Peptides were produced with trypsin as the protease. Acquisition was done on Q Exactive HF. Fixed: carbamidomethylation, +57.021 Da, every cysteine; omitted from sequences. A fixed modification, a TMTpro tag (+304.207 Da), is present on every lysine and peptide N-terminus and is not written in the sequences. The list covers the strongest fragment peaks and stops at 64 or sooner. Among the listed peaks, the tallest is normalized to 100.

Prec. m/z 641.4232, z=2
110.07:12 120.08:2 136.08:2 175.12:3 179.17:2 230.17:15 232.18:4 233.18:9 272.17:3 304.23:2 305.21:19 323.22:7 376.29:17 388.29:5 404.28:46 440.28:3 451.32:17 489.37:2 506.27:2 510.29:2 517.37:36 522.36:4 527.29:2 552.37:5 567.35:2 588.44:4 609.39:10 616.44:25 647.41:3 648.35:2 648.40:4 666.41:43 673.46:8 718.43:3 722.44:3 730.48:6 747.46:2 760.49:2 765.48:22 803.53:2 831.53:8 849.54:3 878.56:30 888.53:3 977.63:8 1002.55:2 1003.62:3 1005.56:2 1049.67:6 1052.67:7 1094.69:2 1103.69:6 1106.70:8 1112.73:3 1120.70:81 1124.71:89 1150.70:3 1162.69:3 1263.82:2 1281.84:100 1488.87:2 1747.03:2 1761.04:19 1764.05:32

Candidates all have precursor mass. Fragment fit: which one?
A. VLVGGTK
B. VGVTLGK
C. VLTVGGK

The peptide is VLVGGTK (A). Match counts for b and y ions: 12 for A, 4 for B and 6 for C.

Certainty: firm
Assigned peaks:
* 305.21 = tag ion
* 376.29 = a1
* 404.28 = b1
* 451.32 = y1
* 489.37 = a2
* 517.37 = b2
* 552.37 = y2
* 588.44 = a3
* 609.39 = y3
* 616.44 = b3
* 648.40 = y4-H2O
* 666.41 = y4
* 673.46 = b4
* 730.48 = b5
* 747.46 = y5-H2O
* 765.48 = y5
* 803.53 = a6
* 831.53 = b6
* 878.56 = y6
* 1281.84 = p